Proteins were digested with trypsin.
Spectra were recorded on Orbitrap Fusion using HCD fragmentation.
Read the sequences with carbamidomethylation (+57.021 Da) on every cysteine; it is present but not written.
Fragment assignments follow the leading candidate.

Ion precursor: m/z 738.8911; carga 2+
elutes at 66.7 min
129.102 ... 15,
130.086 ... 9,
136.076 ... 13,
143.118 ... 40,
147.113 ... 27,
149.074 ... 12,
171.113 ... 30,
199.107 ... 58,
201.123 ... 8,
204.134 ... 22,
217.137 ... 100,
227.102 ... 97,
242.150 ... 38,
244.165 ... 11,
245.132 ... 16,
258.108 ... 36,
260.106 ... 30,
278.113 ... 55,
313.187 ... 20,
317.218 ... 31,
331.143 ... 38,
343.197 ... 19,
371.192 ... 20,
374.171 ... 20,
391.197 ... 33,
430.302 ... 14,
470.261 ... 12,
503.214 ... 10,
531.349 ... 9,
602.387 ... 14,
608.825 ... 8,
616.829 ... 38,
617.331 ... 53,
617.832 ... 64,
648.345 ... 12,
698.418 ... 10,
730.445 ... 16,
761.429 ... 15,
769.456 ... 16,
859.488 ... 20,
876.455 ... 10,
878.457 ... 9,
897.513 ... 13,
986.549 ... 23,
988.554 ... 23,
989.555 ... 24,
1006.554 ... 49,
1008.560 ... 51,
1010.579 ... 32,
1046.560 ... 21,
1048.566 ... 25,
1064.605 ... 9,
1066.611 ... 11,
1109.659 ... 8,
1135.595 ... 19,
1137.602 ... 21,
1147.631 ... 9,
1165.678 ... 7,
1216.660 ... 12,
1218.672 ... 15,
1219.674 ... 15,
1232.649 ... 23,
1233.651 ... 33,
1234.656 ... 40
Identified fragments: [(129.10, "y1-H2O"), (130.09, "y1-NH3"), (147.11, "y1"), (217.14, "a2"), (245.13, "b2"), (317.22, "y3"), (343.20, "internal-ATLG"), (374.17, "internal-PEF"), (430.30, "y4"), (503.21, "internal-PEFE"), (531.35, "y5"), (602.39, "y6"), (616.83, "y11++"), (617.33, "y11++ isotope"), (617.83, "y11++ 2nd isotope"), (730.45, "y7"), (859.49, "y8"), (988.55, "y9-H2O"), (989.56, "y9-H2O isotope"), (1006.55, "y9"), (1135.60, "y10"), (1232.65, "y11"), (1233.65, "y11 isotope"), (1234.66, "y11 2nd isotope")]
Candidate: MLPEFEQATLGLK
Conf.: firm, 99%
Modified residues: none
Cleavages seen: 10 of 12
Observed mass: 1475.768 Da
Likely co-fragmented peptide: MQAVGLDLPFQTR [z=2] - b2 260.11, b3 331.14, y5 648.35, y6 761.43, y7 876.46, y9 1046.56, y11 1216.66